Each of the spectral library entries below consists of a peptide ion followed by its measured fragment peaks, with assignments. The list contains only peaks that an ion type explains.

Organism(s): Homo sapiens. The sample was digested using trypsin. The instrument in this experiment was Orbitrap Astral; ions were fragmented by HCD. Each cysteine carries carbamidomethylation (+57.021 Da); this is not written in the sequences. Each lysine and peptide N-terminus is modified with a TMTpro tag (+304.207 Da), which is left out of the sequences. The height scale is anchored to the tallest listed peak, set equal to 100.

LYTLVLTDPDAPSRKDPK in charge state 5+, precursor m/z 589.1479
573.67:100 (y10+++)
502.98:57 (y8+++)
682.41:57 (b3)
645.69:49 (y12+++)
795.49:47 (b4)
683.39:46 (y13+++)
548.37:41 (y2)
664.40:40 (b3-H2O)
581.36:26 (b2)
716.41:22 (y14+++)
418.30:20 (b1)
894.56:17 (b5)
612.01:13 (y11+++)
390.30:10 (a1)
451.32:10 (y1)
185.16:9 (int(LV-CO))
136.07:8 (imm. Y)
753.96:7 (y8++)
215.14:6 (int(TL))
213.16:6 (int(LV))
197.13:6 (int(TL-H2O))
Certainty: 0.99

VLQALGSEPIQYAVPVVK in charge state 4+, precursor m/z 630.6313
746.51:100 (y4)
451.32:84 (y1)
517.37:79 (b2)
716.46:78 (b4)
645.42:78 (b3)
550.39:67 (y2)
169.13:65 (int(VP-CO))
339.20:57 (int(PIQ))
197.13:51 (int(VP))
373.76:48 (y4++)
1102.65:38 (b8)
404.28:35 (b1)
573.30:30 (int(PIQYA))
136.07:30 (imm. Y)
845.58:24 (y5)
829.54:19 (b5)
183.15:19 (int(PI-CO))
649.46:15 (y3)
211.14:13 (int(PI))
916.61:13 (y6)
672.37:10 (int(PIQYAV))
Certainty: 0.99